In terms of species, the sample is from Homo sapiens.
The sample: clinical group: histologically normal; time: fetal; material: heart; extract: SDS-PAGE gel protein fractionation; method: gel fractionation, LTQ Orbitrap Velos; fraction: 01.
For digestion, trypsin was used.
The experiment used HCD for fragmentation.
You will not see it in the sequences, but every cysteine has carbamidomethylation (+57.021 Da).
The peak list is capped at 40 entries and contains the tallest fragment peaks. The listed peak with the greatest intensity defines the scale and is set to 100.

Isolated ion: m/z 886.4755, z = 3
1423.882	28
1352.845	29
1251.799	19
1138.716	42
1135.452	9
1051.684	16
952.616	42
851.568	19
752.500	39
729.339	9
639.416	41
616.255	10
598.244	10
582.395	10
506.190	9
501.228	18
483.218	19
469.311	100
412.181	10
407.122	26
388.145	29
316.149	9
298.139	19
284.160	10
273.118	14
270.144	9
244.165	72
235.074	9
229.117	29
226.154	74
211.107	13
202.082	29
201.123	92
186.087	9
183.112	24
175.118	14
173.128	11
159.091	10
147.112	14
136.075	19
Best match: EVSNADISM[+15.9949]GDVATLSVTVIGIPKPK
Certainty: confident
Lower-ranked matches: none
PTMs: oxidation on M9
Elemental formula: C115H197N29O40S
Theoretical neutral mass: 2656.3993 Da
Backbone bonds with an ion: 19 of 25
Measured neutral mass: 2656.405 Da
Order not shown by the fragments: E1-V2, N4-A5, S8-D11, P23-K24
Assigned peaks:
1423.882	28 = y14
1352.845	29 = y13
1251.799	19 = y12
1138.716	42 = y11
1135.452	9 = b11
1051.684	16 = y10
952.616	42 = y9
851.568	19 = y8
752.500	39 = y7
729.339	9 = b7
639.416	41 = y6
616.255	10 = b6
598.244	10 = b6-H2O
582.395	10 = y5
506.190	9 = unknown
501.228	18 = b5
483.218	19 = b5-H2O
469.311	100 = y4
412.181	10 = b4-H2O
407.122	26 = int. SM[+15.9949]GD
388.145	29 = int. SNAD
316.149	9 = b3
298.139	19 = b3-H2O
284.160	10 = unknown
273.118	14 = int. SNA
270.144	9 = unknown
244.165	72 = y2
235.074	9 = int. SM[+15.9949]
229.117	29 = b2
226.154	74 = y2-H2O
211.107	13 = b2-H2O
202.082	29 = int. SN
201.123	92 = a2
186.087	9 = int. NA
183.112	24 = unknown
175.118	14 = unknown
173.128	11 = unknown
159.091	10 = unknown
147.112	14 = y1
136.075	19 = unknown